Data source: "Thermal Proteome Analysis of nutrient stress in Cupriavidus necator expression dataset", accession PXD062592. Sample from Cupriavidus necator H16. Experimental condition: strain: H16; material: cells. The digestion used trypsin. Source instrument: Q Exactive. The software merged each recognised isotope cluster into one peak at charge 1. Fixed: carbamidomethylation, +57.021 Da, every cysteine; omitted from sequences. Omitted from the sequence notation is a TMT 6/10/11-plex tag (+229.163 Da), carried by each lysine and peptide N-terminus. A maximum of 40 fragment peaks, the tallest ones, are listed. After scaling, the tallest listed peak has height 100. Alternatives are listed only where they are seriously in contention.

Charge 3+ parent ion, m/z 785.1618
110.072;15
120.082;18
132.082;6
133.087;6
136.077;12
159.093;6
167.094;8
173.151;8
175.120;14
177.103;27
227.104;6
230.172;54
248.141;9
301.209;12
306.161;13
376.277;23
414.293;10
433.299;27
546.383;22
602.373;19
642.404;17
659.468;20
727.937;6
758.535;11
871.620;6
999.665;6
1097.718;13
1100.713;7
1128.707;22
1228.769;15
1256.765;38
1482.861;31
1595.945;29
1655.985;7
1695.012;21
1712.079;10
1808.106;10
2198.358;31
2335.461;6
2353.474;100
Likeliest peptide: ALIDKEQPQ[+0.9840]LVILGK (0.99)
Modifications: deamidation on Q9; Calculated monoisotopic mass: 2352.4601 Da; Matched intensity: 71%; Measured neutral mass: 2352.464 Da; Residues the ladder does not order: I3-D4, P8-Q9
Marked peaks:
110.072;15 [?]
120.082;18 [?]
132.082;6 [?]
133.087;6 [?]
136.077;12 [?]
159.093;6 [?]
167.094;8 [?]
173.151;8 [?]
175.120;14 [?]
177.103;27 [?]
227.104;6 [internal-PQ[+0.9840]]
230.172;54 [tag ion]
248.141;9 [?]
301.209;12 [b1]
306.161;13 [?]
376.277;23 [y1]
414.293;10 [b2]
433.299;27 [y2]
546.383;22 [y3]
602.373;19 [?]
642.404;17 [b4]
659.468;20 [y4]
727.937;6 [?]
758.535;11 [y5]
871.620;6 [y6]
999.665;6 [b5]
1097.718;13 [y8]
1100.713;7 [a6]
1128.707;22 [b6]
1228.769;15 [a7]
1256.765;38 [b7]
1482.861;31 [b9]
1595.945;29 [b10]
1655.985;7 [?]
1695.012;21 [b11]
1712.079;10 [y11]
1808.106;10 [b12]
2198.358;31 [?]
2335.461;6 [?]
2353.474;100 [p]